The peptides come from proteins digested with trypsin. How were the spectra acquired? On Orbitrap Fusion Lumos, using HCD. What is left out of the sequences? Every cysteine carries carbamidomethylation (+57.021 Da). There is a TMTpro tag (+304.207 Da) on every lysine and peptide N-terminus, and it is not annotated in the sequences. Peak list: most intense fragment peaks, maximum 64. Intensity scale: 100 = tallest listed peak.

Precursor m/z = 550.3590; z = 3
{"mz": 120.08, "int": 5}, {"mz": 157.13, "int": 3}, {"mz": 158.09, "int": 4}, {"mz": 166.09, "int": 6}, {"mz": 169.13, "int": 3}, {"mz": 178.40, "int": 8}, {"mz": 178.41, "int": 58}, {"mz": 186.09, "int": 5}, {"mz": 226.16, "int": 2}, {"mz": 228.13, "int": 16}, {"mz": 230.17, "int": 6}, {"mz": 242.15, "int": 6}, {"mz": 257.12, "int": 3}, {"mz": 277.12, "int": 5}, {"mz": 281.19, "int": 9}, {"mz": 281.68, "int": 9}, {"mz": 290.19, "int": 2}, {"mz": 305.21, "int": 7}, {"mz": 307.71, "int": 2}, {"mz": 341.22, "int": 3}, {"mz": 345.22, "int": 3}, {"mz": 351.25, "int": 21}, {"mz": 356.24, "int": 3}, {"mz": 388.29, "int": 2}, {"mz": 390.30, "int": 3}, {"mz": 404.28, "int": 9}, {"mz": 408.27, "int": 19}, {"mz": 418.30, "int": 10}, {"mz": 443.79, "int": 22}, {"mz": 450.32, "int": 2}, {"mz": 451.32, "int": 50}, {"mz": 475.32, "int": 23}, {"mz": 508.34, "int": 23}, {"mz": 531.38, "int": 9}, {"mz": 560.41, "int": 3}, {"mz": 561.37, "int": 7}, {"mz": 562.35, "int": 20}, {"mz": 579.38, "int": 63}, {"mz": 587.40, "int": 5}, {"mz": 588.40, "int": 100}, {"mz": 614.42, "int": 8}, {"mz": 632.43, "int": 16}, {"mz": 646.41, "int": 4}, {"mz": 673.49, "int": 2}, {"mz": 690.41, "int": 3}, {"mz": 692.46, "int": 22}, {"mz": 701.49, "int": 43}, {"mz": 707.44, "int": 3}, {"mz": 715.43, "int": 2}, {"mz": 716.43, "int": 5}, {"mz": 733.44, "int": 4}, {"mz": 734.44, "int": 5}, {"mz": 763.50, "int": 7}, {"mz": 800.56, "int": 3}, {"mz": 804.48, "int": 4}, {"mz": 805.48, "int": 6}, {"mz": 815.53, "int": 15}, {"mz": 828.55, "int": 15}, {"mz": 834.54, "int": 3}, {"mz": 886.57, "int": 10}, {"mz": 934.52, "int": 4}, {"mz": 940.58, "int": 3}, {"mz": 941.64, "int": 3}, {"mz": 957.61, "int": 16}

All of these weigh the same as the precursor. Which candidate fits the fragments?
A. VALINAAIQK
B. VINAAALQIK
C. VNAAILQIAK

The answer is A, VALINAAIQK. How many b and y ions match? 14 for A, 5 for B and 5 for C.

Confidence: 0.99
Fragment matches:
internal NA-CO 158.09
internal NA 186.09
y1++ 226.16
internal IN 228.13
internal IQ 242.15
internal NAA 257.12
y2-NH3++ 281.68
y2++ 290.19
cleaved tag 305.21
internal LIN 341.22
b1+ 404.28
y1+ 451.32
b2+ 475.32
a3+ 560.41
y2-H2O+ 561.37
y2-NH3+ 562.35
y2+ 579.38
b3+ 588.40
a4+ 673.49
y3+ 692.46
b4+ 701.49
y4+ 763.50
b5+ 815.53
y5+ 834.54
b6+ 886.57
b7-NH3+ 940.58
b7+ 957.61